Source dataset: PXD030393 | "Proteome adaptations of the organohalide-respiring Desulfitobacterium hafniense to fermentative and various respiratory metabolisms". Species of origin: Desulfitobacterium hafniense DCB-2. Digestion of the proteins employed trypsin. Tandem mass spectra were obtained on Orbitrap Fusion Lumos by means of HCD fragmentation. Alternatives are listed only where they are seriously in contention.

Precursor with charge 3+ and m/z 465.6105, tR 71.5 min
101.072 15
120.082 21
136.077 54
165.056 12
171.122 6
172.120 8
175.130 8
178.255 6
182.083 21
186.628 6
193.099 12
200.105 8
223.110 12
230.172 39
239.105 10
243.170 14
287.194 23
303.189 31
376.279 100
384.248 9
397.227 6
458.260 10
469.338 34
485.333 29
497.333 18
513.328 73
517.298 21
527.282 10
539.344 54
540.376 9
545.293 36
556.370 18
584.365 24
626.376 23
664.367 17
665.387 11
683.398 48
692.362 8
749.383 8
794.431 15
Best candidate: [TMT6plex]-GP[Oxidation]IAQGSYK[TMT6plex] - 0.50
Marked peaks:
101.072 15 immonium Q
120.082 21 unknown
136.077 54 immonium Y
165.056 12 unknown
171.122 6 unknown
172.120 8 unknown
175.130 8 unknown
178.255 6 unknown
182.083 21 unknown
186.628 6 unknown
193.099 12 unknown
200.105 8 int AQ
223.110 12 unknown
230.172 39 whole tag
239.105 10 unknown
243.170 14 unknown
287.194 23 b1
303.189 31 unknown
376.279 100 y1
384.248 9 unknown
397.227 6 y5-H2O++
458.260 10 unknown
469.338 34 unknown
485.333 29 a3
497.333 18 unknown
513.328 73 b3
517.298 21 unknown
527.282 10 unknown
539.344 54 y2
540.376 9 unknown
545.293 36 unknown
556.370 18 a4
584.365 24 b4
626.376 23 y3
664.367 17 unknown
665.387 11 y4-H2O
683.398 48 y4
692.362 8 unknown
749.383 8 unknown
794.431 15 y5-NH3